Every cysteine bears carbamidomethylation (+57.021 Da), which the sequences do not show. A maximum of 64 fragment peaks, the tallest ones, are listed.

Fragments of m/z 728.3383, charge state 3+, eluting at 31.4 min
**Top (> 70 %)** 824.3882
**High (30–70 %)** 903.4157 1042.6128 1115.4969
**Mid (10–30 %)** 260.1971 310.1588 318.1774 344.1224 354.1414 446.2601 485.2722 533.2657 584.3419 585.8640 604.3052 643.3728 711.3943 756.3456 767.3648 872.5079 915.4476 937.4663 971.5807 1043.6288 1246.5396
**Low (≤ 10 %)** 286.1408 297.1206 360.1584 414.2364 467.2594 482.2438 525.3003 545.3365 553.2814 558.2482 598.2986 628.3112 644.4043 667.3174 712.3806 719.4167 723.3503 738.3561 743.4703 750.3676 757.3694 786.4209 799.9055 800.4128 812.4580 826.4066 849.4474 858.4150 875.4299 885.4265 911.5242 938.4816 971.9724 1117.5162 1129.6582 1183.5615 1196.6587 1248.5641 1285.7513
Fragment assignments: 824.39 [y9], 903.42 [b5], 1115.50 [b7], 604.31 [y7], 767.36 [y8], 533.27 [y6], 756.35 [b4], 1246.54 [b8], 318.18 [y4], 937.47 [y10], 558.25 [b7++], 360.16 [internal-DMI]
Likeliest peptide: WSK(bio)QFPDMIGYASQGGGK - 65%; else anything else - 35%

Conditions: The sample under study is from Myxococcus xanthus. The sample: material: cells; treatment: biotin 100 µM and cephalexin 35 µg/ml; time: 4 h; medium: 1% CTT liquid medium; extract: streptavidin enrichment of biotinylated proteins, on-bead tryptic digest. Peptides were generated by digestion with trypsin. The instrument was Orbitrap Exploris 480, and the fragmentation method was HCD.